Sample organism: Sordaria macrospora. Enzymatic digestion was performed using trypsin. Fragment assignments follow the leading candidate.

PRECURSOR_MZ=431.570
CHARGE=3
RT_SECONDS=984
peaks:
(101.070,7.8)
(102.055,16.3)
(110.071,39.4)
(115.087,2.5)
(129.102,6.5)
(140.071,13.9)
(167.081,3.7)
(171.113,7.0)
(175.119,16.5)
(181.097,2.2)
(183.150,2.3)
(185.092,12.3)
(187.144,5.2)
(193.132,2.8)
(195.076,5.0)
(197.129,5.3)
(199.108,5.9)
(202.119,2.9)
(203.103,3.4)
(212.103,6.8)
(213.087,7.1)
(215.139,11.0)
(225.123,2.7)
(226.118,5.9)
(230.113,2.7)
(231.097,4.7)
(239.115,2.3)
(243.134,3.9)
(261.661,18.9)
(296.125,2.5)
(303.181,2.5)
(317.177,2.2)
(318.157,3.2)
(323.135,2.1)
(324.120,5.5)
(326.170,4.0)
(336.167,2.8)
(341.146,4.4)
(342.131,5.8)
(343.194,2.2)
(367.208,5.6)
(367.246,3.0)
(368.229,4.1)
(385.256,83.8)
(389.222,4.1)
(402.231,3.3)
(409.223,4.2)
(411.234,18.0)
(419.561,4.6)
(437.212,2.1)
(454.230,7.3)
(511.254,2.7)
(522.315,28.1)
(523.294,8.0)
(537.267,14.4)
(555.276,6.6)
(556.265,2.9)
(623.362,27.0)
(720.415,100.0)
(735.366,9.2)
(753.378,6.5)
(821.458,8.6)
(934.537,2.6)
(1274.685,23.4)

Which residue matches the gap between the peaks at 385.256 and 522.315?
The observed gap, 137.059, agrees with the residue mass of histidine (H), 137.059.

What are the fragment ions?
y6 at 720.415, y3 at 385.256, H immonium at 110.071, y4 at 522.315, y5 at 623.362, y4++ at 261.661, y7++ at 411.234, y1 at 175.119, E immonium at 102.055, int LT at 215.139, y7 at 821.458, y9-H2O++ at 523.294, a1 at 101.070, b4-H2O at 454.230, b2-NH3 at 213.087, int TP-CO at 171.113, b2-H2O at 212.103, b5-H2O at 555.276, b7-H2O at 753.378, int TP at 199.108, b3-NH3 at 342.131, int LT-H2O at 197.129, int LT-CO at 187.144, int TE at 231.097, b3-H2O at 341.146, y3-NH3 at 368.229, int EL at 243.134, int TE-CO at 203.103, y7-H2O++ at 402.231, int PTH-H2O at 318.157, y3-H2O at 367.246, a2 at 202.119, b5-NH3 at 556.265, int PTH at 336.167, y3++ at 193.132, b2 at 230.113, int EL-H2O at 225.123, y5-H2O++ at 303.181, int TH at 239.115, int TP-H2O at 181.097, int TPTH at 437.212

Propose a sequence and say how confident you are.
QTELTPTHPIR
Chance of being right: 99%

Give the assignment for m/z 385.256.
For m/z 385.256, the assignment is y3: the last 3 residues (PIR), charge 1+.